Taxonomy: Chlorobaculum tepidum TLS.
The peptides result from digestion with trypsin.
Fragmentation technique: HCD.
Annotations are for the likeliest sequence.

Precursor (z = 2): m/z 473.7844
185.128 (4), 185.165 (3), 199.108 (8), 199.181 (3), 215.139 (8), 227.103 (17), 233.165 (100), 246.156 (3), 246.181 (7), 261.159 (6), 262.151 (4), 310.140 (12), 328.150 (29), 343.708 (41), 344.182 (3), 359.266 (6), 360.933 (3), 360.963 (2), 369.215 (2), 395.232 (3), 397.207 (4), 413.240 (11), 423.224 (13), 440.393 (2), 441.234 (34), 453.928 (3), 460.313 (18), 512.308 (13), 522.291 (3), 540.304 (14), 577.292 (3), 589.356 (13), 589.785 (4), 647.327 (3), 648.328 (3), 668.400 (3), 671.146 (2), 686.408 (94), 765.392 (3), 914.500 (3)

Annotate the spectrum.
ion	m/z
int(PE-CO)	199.108
int(TL)	215.139
int(PE)	227.103
a2	233.165
y2	246.181
b2	261.159
int(PET-H2O)	310.140
int(PET)	328.150
y6²⁺	343.708
int(ETL)	344.182
y3	359.266
int(IPET)	441.234
y4	460.313
int(PETLV)	540.304
y5	589.356
y6-H2O	668.400
y6	686.408

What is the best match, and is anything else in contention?
FIPETLVK
Certainty: 99%

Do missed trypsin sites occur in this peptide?
Zero missed sites.